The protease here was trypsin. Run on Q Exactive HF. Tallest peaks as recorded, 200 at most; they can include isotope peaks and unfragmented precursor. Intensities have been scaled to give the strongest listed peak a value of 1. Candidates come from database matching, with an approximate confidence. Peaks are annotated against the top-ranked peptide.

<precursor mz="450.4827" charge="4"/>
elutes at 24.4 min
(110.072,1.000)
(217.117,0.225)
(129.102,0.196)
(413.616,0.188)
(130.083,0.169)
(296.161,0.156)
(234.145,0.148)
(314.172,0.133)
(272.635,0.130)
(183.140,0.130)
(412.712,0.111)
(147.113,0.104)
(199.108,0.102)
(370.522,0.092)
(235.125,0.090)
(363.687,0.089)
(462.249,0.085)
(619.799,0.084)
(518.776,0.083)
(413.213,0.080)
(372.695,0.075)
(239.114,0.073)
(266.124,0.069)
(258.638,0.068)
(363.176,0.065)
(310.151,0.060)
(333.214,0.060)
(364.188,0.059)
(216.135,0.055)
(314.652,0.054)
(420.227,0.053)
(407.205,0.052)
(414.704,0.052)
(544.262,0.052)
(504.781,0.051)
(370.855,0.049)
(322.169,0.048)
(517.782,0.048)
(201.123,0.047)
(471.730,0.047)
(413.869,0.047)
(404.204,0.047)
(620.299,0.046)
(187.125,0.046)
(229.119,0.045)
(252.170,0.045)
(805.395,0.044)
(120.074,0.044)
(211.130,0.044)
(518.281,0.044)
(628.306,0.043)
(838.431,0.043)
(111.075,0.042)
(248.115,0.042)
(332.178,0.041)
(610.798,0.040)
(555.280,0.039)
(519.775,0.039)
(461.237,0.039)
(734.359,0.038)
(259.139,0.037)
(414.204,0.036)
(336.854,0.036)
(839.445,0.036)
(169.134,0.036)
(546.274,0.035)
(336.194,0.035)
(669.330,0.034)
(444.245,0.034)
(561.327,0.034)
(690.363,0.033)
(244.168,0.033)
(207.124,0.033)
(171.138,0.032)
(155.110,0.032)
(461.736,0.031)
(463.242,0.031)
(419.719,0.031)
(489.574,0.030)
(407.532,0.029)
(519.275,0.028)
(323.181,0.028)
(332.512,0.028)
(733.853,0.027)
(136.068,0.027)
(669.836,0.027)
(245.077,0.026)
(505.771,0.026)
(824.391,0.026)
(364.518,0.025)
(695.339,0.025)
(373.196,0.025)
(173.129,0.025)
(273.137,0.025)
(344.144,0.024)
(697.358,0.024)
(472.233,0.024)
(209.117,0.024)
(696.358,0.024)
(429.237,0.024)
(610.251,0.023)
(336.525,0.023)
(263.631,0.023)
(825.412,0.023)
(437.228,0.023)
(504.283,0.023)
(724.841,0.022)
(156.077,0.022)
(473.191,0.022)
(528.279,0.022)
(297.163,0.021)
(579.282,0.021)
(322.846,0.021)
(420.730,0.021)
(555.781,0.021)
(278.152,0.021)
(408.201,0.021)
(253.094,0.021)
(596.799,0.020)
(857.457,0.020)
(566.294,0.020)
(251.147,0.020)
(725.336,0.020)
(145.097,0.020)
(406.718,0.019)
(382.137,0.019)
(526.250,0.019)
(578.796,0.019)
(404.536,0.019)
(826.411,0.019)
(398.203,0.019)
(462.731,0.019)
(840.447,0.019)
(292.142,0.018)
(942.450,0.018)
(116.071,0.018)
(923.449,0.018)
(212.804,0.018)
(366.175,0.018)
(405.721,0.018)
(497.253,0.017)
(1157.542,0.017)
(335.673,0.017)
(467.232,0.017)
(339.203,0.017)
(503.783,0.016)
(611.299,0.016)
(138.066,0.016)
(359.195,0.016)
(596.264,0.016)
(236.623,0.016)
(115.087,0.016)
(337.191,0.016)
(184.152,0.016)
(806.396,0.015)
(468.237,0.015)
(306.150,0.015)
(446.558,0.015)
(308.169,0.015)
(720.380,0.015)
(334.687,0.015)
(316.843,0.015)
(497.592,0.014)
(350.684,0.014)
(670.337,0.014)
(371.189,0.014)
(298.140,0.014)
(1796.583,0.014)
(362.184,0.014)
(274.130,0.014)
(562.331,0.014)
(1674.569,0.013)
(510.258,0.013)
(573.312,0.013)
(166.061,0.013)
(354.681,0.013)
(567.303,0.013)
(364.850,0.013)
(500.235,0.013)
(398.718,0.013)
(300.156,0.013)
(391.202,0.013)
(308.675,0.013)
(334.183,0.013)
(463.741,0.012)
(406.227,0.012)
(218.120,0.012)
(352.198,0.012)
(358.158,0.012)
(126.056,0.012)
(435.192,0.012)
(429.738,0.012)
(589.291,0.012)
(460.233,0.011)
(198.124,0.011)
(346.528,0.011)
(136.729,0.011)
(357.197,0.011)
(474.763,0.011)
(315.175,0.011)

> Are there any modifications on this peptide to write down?
None to report.

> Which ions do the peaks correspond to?
147.113 [y1], 234.145 [y2], 333.214 [y3], 561.327 [y5], 690.363 [y6], 805.395 [y7], 942.450 [y8], 471.730 [y8++], 528.279 [y9++], 578.796 [y10++], 497.253 [y13+++], 373.196 [y13++++], 239.114 [b2], 310.151 [b3], 407.205 [b4], 544.262 [b5], 272.635 [b5++], 322.169 [b6++], 372.695 [b7++], 857.457 [b8], 429.237 [b8++], 332.178 [b9+++], 555.280 [b10++], 370.522 [b10+++], 619.799 [b11++], 669.330 [b12++], 446.558 [b12+++], 733.853 [b13++], 489.574 [b13+++], 129.102 [y1-H2O], 216.135 [y2-H2O], 217.117 [y2-NH3], 444.245 [y4-H2O], 462.731 [y8-H2O++], 292.142 [b3-H2O], 526.250 [b5-H2O], 263.631 [b5-H2O++], 363.687 [b7-H2O++], 839.445 [b8-H2O], 420.227 [b8-H2O++], 546.274 [b10-H2O++], 610.798 [b11-H2O++], 724.841 [b13-H2O++], 173.129 [int VT-CO], 201.123 [int VT], 229.119 [int EV], 245.077 [int DE], 253.094 [int HD], 344.144 [int DEV], 352.198 [int TLH], 366.175 [int LHD], 382.137 [int HDE], 473.191 [int DEVE], 110.072 [imm H], 111.075 [imm H M+1], 218.120 [y2-NH3 M+1], 273.137 [b5++ M+1], 332.512 [b9+++ M+1], 364.188 [b7-H2O++ M+1], 370.855 [b10+++ M+1], 371.189 [b10+++ M+2], 420.730 [b8-H2O++ M+1], 429.738 [b8++ M+1], 472.233 [y8++ M+1], 497.592 [y13+++ M+1], 555.781 [b10++ M+1], 562.331 [y5 M+1], 611.299 [b11-H2O++ M+1], 620.299 [b11++ M+1], 669.836 [b12++ M+1], 670.337 [b12++ M+2], 725.336 [b13-H2O++ M+1], 734.359 [b13++ M+1], 806.396 [y7 M+1], 840.447 [b8-H2O M+1]

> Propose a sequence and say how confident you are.
HTAPHVTLHDEVEVSK 99%